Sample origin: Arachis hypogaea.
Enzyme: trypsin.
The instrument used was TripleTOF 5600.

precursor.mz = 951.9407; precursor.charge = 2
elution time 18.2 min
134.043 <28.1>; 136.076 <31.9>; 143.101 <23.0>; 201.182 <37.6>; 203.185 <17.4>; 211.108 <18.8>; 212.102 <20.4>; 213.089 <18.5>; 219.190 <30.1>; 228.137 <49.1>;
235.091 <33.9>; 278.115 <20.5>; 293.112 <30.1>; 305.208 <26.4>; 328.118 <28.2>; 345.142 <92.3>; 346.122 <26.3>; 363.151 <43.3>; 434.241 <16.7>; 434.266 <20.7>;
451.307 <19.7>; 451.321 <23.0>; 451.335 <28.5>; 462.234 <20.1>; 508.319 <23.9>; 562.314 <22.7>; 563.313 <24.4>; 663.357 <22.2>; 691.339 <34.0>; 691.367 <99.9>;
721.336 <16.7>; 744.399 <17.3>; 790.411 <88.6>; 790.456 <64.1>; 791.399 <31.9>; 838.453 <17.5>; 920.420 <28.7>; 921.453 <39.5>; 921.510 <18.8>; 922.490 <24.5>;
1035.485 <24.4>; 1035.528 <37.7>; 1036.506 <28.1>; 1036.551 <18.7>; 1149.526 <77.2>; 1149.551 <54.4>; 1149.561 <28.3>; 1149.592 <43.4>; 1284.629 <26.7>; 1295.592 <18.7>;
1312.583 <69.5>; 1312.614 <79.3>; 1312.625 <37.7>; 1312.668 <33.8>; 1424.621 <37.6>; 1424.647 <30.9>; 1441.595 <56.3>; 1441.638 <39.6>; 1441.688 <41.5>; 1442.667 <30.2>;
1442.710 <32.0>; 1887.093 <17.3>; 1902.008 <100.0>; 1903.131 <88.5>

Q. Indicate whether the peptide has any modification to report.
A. Yes, it carries an iTRAQ 8-plex tag on the N-terminus.

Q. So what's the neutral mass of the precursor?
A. 1901.867 Da, i.e. (m/z − 1.00728) × 2.

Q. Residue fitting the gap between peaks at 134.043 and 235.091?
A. The step is 101.048; threonine (T) has residue mass 101.048 and matches it.

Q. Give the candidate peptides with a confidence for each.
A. [+304.2054]-EQEVMNNYEVQTD, probability 99%

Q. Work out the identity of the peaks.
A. y1 at 134.043 | immonium Y at 136.076 | y2 at 235.091 | y3-H2O at 345.142 | y3-NH3 at 346.122 | y3 at 363.151 | b2 at 562.314 | a3 at 663.357 | b3 at 691.367 | b4 at 790.411 | b5 at 921.453 | b6 at 1035.528 | b7 at 1149.551 | b8-NH3 at 1295.592 | b8 at 1312.614 | b9-NH3 at 1424.621 | b9 at 1441.638